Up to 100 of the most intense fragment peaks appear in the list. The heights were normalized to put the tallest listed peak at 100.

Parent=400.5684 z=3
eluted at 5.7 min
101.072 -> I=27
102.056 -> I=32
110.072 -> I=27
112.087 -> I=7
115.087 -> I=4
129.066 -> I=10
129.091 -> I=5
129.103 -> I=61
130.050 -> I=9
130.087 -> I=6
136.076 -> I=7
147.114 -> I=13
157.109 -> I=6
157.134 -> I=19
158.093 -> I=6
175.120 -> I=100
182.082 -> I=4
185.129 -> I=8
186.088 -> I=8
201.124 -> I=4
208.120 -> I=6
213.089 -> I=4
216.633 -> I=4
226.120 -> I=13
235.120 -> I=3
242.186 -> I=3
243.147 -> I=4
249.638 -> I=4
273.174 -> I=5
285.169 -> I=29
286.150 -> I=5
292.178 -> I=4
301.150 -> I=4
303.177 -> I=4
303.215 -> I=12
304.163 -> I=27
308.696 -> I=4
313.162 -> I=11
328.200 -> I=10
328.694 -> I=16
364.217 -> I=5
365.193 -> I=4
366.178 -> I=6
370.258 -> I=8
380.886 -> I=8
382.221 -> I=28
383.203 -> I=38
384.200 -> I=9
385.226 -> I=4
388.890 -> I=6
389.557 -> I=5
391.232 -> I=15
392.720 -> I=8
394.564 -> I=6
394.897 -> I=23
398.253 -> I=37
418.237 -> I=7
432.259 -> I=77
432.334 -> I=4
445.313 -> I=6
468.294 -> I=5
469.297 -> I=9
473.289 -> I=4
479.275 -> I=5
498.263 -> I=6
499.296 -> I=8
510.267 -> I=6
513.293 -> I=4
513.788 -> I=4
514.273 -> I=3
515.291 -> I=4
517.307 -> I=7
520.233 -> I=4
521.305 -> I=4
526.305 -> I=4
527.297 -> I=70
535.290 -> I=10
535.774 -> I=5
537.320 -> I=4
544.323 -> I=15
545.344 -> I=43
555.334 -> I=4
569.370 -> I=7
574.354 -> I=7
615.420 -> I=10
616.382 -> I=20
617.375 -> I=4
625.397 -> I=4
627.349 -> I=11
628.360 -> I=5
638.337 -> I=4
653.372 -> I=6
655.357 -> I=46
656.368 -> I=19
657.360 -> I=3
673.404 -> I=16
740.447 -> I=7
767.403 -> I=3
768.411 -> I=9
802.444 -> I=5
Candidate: RQLEQIKER, probability 99%
Modified residues: none
Chemical formula: C50H90N18O16
Monoisotopic mass: 1198.6782 Da
Error: +4.3 ppm
Share of listed intensity explained: 51%
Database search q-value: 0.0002
Source protein: Phosphoenolpyruvate-protein phosphotransferase (DEACI_0757, A0A8S0XV93)
Residues: 49-57
Measured neutral mass: 1198.683 Da
Order taken from the database: R1-Q2
Fragment annotation: 101.072 is immonium Q, 102.056 is immonium E, 112.087 is immonium R-NH3, 157.109 is y1-H2O, 158.093 is y1-NH3, 175.120 is y1, 208.120 is y3-NH3²⁺, 216.633 is y3²⁺, 242.186 is internal-IK, 273.174 is y4²⁺, 285.169 is b2, 286.150 is y2-H2O, 304.163 is y2, 328.200 is y5-H2O²⁺, 328.694 is y5-NH3²⁺, 370.258 is a3, 392.720 is y6-H2O²⁺, 394.564 is precursor-H2O³⁺, 394.897 is precursor-NH3³⁺, 398.253 is b3, 432.259 is y3, 510.267 is b4-NH3, 513.293 is b8²⁺, 513.788 is y8-NH3²⁺, 527.297 is b4, 545.344 is y4, 655.357 is b5, 673.404 is y5, 802.444 is y6

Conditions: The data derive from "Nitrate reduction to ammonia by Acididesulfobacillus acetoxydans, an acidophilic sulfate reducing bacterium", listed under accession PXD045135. Sample origin: Acididesulfobacillus acetoxydans. Experimental condition: strain: DSM 29876; material: cells; medium: anoxic basal medium with glycerol and yeast extract; time: mid-exponential phase; treatment: nitrate as electron acceptor (20 mM nitrate). Proteins were digested with trypsin. Peptides were fragmented with HCD and the spectra were recorded on Orbitrap Exploris 480.